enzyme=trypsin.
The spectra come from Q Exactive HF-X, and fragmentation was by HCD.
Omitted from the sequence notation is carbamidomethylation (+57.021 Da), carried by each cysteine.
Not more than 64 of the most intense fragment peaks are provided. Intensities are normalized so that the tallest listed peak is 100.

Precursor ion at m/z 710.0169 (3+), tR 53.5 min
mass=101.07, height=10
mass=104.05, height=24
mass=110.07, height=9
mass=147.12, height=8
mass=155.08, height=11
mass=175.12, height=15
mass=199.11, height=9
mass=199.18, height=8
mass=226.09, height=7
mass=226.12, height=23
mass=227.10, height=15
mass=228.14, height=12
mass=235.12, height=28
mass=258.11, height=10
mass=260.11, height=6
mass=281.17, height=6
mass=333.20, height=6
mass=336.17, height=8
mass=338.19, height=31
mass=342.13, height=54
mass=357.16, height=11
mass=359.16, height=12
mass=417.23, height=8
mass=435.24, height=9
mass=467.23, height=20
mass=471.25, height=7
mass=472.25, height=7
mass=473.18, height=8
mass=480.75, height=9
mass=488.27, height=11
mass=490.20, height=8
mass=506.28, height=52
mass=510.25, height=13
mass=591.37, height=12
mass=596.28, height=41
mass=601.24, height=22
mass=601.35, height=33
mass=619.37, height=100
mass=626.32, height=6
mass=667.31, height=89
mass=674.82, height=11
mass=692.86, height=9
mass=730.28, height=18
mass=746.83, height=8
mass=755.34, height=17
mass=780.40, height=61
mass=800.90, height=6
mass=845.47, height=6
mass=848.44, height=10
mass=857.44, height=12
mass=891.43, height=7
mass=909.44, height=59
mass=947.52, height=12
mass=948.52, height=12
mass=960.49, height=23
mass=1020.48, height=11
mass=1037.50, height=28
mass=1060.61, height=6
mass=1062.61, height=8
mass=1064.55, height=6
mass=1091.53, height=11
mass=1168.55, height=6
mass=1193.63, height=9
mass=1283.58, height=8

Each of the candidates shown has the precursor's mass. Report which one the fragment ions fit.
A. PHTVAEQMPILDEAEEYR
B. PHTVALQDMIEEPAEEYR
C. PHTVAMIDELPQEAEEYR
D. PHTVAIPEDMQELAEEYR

Final answer: D, PHTVAIPEDMQELAEEYR. Matched fragment ions of the b and y series: 9 for A, 11 for B, 9 for C and 19 for D.

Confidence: 0.99
Peaks accounted for:
175.12  y1
338.19  y2
467.23  y3
596.28  y4
667.31  y5
780.40  y6
909.44  y7
1037.50  y8
1168.55  y9
1283.58  y10
755.34  y12^2
235.12  b2
336.17  b3
435.24  b4
506.28  b5
619.37  b6
845.47  b8
960.49  b9
480.75  b9^2
1091.53  b10
674.82  b12^2
891.43  y7-H2O
1020.48  y8-NH3
510.25  y8-H2O^2
746.83  y12-NH3^2
417.23  b4-H2O
488.27  b5-H2O
601.35  b6-H2O
591.37  a6
199.11  int(PE-CO)
227.10  int(PE)
258.11  int(QE)
260.11  int(MQ)
342.13  int(PED)
473.18  int(PEDM)
601.24  int(PEDMQ)
730.28  int(PEDMQE)
101.07  imm. Q
104.05  imm. M
110.07  imm. H